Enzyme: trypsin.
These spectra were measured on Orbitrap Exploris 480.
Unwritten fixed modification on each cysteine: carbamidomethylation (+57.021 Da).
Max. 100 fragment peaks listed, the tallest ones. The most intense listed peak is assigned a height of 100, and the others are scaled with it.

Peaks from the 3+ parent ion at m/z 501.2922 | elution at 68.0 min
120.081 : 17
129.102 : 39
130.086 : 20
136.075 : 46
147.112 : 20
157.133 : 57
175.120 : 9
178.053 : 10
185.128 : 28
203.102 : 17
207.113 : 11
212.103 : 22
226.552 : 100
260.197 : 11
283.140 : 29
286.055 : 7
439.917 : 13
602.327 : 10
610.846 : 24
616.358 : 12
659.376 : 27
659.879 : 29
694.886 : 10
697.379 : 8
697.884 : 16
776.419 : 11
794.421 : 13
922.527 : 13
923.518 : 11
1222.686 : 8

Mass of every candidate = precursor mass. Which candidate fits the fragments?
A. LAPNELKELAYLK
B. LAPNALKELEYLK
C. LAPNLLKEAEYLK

Option B. Match counts for b and y ions: 6 for A, 8 for B and 6 for C.

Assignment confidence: 0.99
Assignments:
  129.102 y1-H2O
  130.086 y1-NH3
  136.075 imm Y
  147.112 y1
  157.133 a2
  185.128 b2
  212.103 PN internal
  260.197 y2
  283.140 APN internal
  439.917 y11^3
  602.327 y10-NH3^2
  610.846 y10^2
  659.376 y11^2
  659.879 y11^2+i
  694.886 y12^2
  776.419 y6-H2O
  794.421 y6
  922.527 y7